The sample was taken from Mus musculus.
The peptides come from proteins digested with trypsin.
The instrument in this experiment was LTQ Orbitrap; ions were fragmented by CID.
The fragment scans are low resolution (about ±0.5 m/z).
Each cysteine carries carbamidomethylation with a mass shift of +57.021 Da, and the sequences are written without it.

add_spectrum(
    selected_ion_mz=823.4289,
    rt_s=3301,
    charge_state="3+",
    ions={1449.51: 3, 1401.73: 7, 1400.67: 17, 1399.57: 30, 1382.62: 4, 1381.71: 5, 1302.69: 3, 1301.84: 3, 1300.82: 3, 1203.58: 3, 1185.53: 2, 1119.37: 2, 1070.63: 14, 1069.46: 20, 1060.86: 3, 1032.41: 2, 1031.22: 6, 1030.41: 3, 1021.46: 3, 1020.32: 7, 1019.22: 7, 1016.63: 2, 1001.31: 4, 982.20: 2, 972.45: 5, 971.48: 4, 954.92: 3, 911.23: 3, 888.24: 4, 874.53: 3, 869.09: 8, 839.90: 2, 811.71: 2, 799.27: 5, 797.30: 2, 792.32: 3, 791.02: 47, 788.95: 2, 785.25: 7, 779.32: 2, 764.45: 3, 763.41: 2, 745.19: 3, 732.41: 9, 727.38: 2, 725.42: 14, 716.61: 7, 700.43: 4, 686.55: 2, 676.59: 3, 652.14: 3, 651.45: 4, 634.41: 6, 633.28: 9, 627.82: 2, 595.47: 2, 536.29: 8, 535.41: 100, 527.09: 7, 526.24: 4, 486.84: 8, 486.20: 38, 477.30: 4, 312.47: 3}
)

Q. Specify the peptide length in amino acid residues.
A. Residue count: 22.

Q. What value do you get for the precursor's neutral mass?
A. (m/z − 1.00728) × 3 = 2467.265 Da.

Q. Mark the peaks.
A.
595.47	y5
972.45	y8 +PLS(ph)
486.84	y8(2+)
1069.46	y9 +P
535.41	y9(2+)
633.28	y11(2+) +PV
725.42	y13(2+) +PS
869.09	y16(2+) +SSL
1030.41	y19(2+) +PLI
732.41	b6
1203.58	b11
1300.82	b12 +P
1399.57	b13 +V
874.53	y8-H3PO4
971.48	y9-H3PO4
486.20	y9-H3PO4(2+)
627.82	y12-H3PO4(2+)
1185.53	b11-H2O
1301.84	b13-H3PO4
1381.71	b13-H2O
791.02	p-H3PO4(3+)
1302.69	b13-H3PO4 iso1
1382.62	b13-H2O iso1
1400.67	b13 iso1

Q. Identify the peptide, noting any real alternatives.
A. KLS(ph)PLISSLPSPVPPLS(ph)PVHSR [85%]; KLS(ph)PLISSLPSPVPPLSPVHS(ph)R [5%]; KLSPLIS(ph)SLPSPVPPLS(ph)PVHSR [5%]
Positional isomers that this scan does not fully resolve.

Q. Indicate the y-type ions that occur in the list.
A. y5, y8, y9, y11, y13, y16 and y19.

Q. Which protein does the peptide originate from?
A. AF4/FMR2 family member 1 (Aff1, O88573), residues 181 to 202.

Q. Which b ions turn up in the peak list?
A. b6, b11, b12 and b13.

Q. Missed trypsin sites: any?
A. The sequence shows 1: after K1.